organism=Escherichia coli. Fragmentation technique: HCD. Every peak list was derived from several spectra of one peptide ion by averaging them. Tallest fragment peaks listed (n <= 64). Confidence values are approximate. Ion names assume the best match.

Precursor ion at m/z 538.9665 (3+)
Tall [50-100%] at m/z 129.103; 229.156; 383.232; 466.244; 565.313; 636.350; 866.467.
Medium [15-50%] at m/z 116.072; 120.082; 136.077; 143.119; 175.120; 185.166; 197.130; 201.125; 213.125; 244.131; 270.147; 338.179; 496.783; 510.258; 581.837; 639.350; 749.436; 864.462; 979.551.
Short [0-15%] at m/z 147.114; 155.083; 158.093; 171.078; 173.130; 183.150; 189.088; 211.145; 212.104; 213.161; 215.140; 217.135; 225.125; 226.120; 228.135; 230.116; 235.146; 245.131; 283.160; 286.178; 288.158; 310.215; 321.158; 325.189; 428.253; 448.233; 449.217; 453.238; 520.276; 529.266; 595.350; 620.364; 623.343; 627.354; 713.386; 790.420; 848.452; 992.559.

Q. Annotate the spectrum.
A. 175.120 [y1 +R]; 466.244 [y3 +QY]; 565.313 [y4 +V]; 283.160 [y4(2+)]; 636.350 [y5 +A]; 749.436 [y6 +L]; 864.462 [y7 +D]; 992.559 [y8 +K]; 496.783 [y8(2+)]; 581.837 [y10(2+) +GI]; 225.125 [b2 +Q(-17.03)L]; 453.238 [b4 +ID]; 510.258 [b5 +G]; 623.343 [b6 +I]; 866.467 [b8 +KD]; 979.551 [b9 +L]; 158.093 [y1-NH3]; 321.158 [y2-NH3]; 448.233 [y3-H2O]; 449.217 [y3-NH3]; 848.452 [b8-H2O]; 197.130 [a2]; 310.215 [a3]; 595.350 [a6]; 228.135 [internal-VQ]; 244.131 [internal-KD]; 428.253 [internal-KDLA]; 136.077 [Imm-Y]

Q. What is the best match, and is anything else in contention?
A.
#1 Q(-17.03)LIDGIKDLAVQYR (99%)

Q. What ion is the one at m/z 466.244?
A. The peak at m/z 466.244 comes from y3, that is, the last 3 residues (QYR), charge 1+.

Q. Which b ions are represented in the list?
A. b2, b4, b5, b6, b8 and b9.

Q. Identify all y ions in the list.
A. y1, y3, y4, y5, y6, y7, y8 and y10.